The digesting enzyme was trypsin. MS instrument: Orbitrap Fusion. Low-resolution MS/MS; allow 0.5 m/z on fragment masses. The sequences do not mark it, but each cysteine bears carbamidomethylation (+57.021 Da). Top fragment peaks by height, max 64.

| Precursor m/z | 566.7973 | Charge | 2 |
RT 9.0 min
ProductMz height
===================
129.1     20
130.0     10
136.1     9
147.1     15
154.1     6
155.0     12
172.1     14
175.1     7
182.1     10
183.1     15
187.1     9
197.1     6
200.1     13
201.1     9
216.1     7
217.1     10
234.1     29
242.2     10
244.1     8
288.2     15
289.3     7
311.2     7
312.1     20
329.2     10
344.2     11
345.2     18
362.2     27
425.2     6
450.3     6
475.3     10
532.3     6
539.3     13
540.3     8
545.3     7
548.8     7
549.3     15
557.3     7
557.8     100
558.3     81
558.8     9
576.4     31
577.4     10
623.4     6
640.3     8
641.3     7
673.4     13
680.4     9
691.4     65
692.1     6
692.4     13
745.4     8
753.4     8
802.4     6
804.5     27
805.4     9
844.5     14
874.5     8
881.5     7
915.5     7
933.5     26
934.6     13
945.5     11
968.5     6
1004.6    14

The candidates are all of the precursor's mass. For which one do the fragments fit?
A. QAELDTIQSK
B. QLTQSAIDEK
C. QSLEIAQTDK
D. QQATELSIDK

Answer: A
Number of matched b and y ions: 13 for A, 5 for B, 5 for C and 5 for D.

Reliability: 99%
Peak labels: prec-H2O++ (557.8); y6+ (691.4); y5+ (576.4); y2+ (234.1); y7+ (804.5); y3+ (362.2); y8+ (933.5); y1-H2O+ (129.1); b3-NH3+ (312.1); y3-NH3+ (345.2); b2-NH3+ (183.1); y1+ (147.1); a2+ (172.1); y9+ (1004.6); y8+ M+1 (934.6); y6-H2O+ (673.4); b5-H2O+ (539.3); b2+ (200.1); y3-H2O+ (344.2); b3+ (329.2); y5+ M+1 (577.4); b2-H2O+ (182.1); y4+ (475.3); y2-NH3+ (217.1); y7+ M+1 (805.4); b6-H2O+ (640.3); b7-H2O+ (753.4); b5+ (557.3); b3-H2O+ (311.2); y2-H2O+ (216.1); y8-H2O+ (915.5); b8-H2O+ (881.5); b4-NH3+ (425.2); b9-H2O+ (968.5)